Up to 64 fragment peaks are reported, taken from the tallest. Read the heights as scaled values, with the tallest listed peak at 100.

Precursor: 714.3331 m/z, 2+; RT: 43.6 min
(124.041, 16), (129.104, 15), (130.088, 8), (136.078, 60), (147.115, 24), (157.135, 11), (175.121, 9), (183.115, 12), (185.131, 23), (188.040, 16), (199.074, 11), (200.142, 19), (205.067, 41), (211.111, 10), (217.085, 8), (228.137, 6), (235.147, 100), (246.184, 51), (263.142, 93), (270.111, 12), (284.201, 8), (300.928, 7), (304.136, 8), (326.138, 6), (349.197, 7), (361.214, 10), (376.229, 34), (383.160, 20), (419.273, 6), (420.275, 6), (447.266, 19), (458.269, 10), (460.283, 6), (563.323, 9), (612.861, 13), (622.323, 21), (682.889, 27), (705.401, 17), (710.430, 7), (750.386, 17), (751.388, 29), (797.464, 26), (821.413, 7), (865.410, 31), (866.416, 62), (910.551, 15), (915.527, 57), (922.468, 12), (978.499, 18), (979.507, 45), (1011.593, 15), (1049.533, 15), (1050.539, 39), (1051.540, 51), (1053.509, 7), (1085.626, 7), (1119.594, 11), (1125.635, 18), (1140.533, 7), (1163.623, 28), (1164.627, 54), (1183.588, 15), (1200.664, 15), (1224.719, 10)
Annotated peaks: 147.115 y1; 349.197 y3; 821.413 y7; 922.468 y8; 1053.509 y9; 1140.533 y10; 217.085 b2; 129.104 y1-H2O; 130.088 y1-NH3; 199.074 b2-H2O; 270.111 b3-H2O
Sequence: DTASMTTEELAMK
Estimated confidence: 0.90
Mods: none | Calculated monoisotopic mass: 1426.6320 Da | Explained intensity: 8% | Bond coverage: 7 of 12 | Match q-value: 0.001 | Neutral mass: 1426.652 Da | Stretches of unproven order: D1-T2, T7-L10, A11-M12
Probable co-eluting peptide: YVLAIDQGTTSTR (2+), giving 175.121 y1; 263.142 b2; 376.229 b3; 447.266 b4; 622.323 y6; 750.386 y7; 865.410 y8; 978.499 y9; 1049.533 y10

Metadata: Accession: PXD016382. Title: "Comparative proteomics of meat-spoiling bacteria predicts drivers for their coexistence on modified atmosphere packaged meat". Protein digestion was performed with trypsin. Acquisition details: instrument Q Exactive HF-X, fragmentation HCD.